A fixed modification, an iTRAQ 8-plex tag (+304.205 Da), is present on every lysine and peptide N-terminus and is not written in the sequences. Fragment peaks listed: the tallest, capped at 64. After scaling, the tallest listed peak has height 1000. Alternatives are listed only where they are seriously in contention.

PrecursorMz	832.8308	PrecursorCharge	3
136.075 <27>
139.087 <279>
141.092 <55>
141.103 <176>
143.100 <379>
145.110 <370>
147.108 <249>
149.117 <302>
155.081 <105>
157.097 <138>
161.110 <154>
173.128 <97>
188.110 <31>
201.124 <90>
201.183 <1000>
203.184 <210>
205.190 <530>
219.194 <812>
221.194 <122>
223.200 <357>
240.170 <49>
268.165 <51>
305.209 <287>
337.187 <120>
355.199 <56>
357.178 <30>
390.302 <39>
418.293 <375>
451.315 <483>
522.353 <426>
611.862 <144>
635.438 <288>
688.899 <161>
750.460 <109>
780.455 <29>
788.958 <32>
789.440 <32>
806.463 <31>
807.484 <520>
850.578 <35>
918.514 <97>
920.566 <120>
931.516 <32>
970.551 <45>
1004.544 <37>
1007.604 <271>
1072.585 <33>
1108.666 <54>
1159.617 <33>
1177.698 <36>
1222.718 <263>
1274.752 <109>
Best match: IKEENPGISIGDIAK (very strong, 99%)
Modifications: only the fixed ones
Mass error: -0.9 ppm
From protein: High mobility group protein B2 (A0A3Q1GD44)
Residues: 113-127
Species: Acanthochromis polyacanthus
Neutral mass: 2495.471 Da
Residues whose order the peaks leave open: K2-E4
Interpreted peaks: 268.165 = internal-PGI, 305.209 = whole tag, 357.178 = internal-GDIA, 390.302 = a1, 418.293 = b1, 451.315 = y1, 522.353 = y2, 611.862 = b5^2, 635.438 = y3, 688.899 = b7^2, 750.460 = y4, 788.958 = b9^2, 807.484 = y5, 920.566 = y6, 931.516 = b12^2, 1007.604 = y7, 1108.666 = b4, 1177.698 = y9, 1222.718 = b5, 1274.752 = y10

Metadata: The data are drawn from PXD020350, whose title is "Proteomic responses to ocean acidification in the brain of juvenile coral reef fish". Origin (species): Acanthochromis polyacanthus. The sample: material: whole brain; time: juvenile, 5 weeks old; extract: protein, tryptic peptides, SCX fractionated; mixed channels: control and elevated CO2 (short-term, long-term, inter-generational) for sensitive and tolerant parental phenotypes. Proteolysis: trypsin. Acquired on Q Exactive HF.